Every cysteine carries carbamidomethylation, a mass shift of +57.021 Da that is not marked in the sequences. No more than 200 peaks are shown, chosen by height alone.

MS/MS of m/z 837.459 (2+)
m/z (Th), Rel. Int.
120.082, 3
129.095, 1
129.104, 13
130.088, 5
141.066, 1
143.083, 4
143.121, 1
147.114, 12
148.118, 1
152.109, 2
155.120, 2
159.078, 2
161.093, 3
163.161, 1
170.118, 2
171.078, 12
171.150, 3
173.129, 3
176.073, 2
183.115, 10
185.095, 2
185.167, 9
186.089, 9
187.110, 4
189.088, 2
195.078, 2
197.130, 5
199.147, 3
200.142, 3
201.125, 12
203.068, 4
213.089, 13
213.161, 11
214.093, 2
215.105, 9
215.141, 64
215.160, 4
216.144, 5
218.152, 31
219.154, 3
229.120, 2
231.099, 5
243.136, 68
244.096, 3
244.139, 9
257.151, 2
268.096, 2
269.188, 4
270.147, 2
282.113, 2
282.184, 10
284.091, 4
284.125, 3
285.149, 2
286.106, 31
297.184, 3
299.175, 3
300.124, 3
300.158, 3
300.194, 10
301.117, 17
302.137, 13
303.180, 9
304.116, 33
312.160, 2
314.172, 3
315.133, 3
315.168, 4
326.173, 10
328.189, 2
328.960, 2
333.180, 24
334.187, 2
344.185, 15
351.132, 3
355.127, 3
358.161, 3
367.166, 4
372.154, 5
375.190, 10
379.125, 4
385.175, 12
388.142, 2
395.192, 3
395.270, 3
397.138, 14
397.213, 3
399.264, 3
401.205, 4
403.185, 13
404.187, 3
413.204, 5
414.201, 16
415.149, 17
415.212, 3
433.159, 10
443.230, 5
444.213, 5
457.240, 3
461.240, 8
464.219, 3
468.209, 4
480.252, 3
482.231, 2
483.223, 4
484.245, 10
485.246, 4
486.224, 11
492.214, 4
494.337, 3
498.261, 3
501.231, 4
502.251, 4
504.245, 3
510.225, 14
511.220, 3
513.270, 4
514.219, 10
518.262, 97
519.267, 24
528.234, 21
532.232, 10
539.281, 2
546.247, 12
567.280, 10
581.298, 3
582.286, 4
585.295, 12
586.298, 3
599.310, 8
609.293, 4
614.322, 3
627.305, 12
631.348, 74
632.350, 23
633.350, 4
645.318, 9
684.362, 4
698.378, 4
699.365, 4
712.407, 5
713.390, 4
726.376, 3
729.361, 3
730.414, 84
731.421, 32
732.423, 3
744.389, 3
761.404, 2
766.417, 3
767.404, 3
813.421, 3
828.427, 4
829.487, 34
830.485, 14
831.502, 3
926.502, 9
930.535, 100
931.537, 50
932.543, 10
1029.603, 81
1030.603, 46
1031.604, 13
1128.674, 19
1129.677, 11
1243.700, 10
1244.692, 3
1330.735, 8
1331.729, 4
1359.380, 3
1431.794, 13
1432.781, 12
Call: LETSDVVTVVLGQDAK (very strong)
Modified residues: none
Share of listed intensity explained: 78%
Source protein: Nectin-4 (NECTIN4, Q96NY8)
Fragment assignments: 147.114 -> y1, 218.152 -> y2, 333.180 -> y3, 461.240 -> y4, 518.262 -> y5, 631.348 -> y6, 730.414 -> y7, 829.487 -> y8, 930.535 -> y9, 1029.603 -> y10, 1128.674 -> y11, 1243.700 -> y12, 1330.735 -> y13, 1431.794 -> y14, 243.136 -> b2, 344.185 -> b3, 546.247 -> b5, 645.318 -> b6, 744.389 -> b7, 129.104 -> y1-H2O, 130.088 -> y1-NH3, 200.142 -> y2-H2O, 201.125 -> y2-NH3, 315.168 -> y3-H2O, 443.230 -> y4-H2O, 444.213 -> y4-NH3, 501.231 -> y5-NH3, 614.322 -> y6-NH3, 712.407 -> y7-H2O, 713.390 -> y7-NH3, 326.173 -> b3-H2O, 413.204 -> b4-H2O, 528.234 -> b5-H2O, 627.305 -> b6-H2O, 726.376 -> b7-H2O, 215.141 -> a2, 161.093 -> internal-TS-CO, 171.078 -> internal-TS-H2O, 171.150 -> internal-VV-CO, 185.167 -> internal-VL-CO, 186.089 -> internal-GQ, 187.110 -> internal-DV-CO, 189.088 -> internal-TS, 199.147 -> internal-VV, 203.068 -> internal-SD, 213.089 -> internal-ET-H2O, 213.161 -> internal-VL, 215.105 -> internal-DV, 231.099 -> internal-ET, 244.096 -> internal-QD, 282.184 -> internal-VVT-H2O, 284.125 -> internal-SDV-H2O, 286.106 -> internal-TSD-H2O, 299.175 -> internal-LGQ, 300.194 -> internal-VVT, 301.117 -> internal-GQD, 302.137 -> internal-SDV, 304.116 -> internal-TSD, 314.172 -> internal-DVV, 315.133 -> internal-QDA, 372.154 -> internal-GQDA, 399.264 -> internal-VVTV, 401.205 -> internal-SDVV, 403.185 -> internal-TSDV, 414.201 -> internal-LGQD, 433.159 -> internal-ETSD, 148.118 -> y1 M+1, 214.093 -> internal-ET-H2O M+1, 216.144 -> a2 M+1, 219.154 -> y2 M+1, 244.139 -> b2 M+1, 334.187 -> y3 M+1, 404.187 -> internal-TSDV M+1, 519.267 -> y5 M+1, 632.350 -> y6 M+1, 633.350 -> y6 M+2, 731.421 -> y7 M+1, 732.423 -> y7 M+2, 830.485 -> y8 M+1, 931.537 -> y9 M+1, 932.543 -> y9 M+2, 1030.603 -> y10 M+1, 1031.604 -> y10 M+2, 1129.677 -> y11 M+1, 1331.729 -> y13 M+1

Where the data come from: The specimen is from Homo sapiens. These are HCD spectra.